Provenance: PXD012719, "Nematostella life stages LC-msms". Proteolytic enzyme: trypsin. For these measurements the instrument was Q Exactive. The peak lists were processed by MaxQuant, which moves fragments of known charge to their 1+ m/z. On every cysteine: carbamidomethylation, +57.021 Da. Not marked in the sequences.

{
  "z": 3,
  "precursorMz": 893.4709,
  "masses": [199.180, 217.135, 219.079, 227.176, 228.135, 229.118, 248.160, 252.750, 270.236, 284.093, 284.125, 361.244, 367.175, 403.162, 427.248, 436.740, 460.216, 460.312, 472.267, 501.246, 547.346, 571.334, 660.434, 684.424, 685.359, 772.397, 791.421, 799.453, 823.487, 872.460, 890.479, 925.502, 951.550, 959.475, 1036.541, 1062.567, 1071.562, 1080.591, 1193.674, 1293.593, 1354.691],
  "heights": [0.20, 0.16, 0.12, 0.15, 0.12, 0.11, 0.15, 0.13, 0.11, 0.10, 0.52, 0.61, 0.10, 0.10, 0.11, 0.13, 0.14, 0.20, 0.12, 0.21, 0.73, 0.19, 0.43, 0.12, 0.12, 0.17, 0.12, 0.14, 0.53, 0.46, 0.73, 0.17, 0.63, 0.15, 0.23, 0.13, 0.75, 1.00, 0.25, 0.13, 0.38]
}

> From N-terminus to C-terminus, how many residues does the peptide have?
It contains 25 residues.

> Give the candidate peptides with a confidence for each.
LLSSGLLDTGNPADMLEQYLSVLTK
Assignment confidence: 99%

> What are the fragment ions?
a2 = 199.180, b2 = 227.176, internal-LD = 229.118, y2 = 248.160, internal-PAD = 284.125, y3 = 361.244, y4 = 460.312, y5 = 547.346, b6 = 571.334, y6 = 660.434, b7 = 684.424, b8 = 799.453, y7 = 823.487, y8 = 951.550, y9-18 = 1062.567, b11 = 1071.562, y9 = 1080.591, y10 = 1193.674, b14 = 1354.691

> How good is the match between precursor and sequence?
The calculated m/z comes out at 893.4701, for an error of +0.9 ppm.

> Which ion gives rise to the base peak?
The peak at m/z 1080.591 is assigned to y9, which represents the last 9 residues (EQYLSVLTK), charge 1+.

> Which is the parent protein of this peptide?
UDENN domain-containing protein (NEMVEDRAFT_v1g187863, A7SBG2), residues 66 to 90.

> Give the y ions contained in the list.
y2, y3, y4, y5, y6, y7, y8, y9 and y10.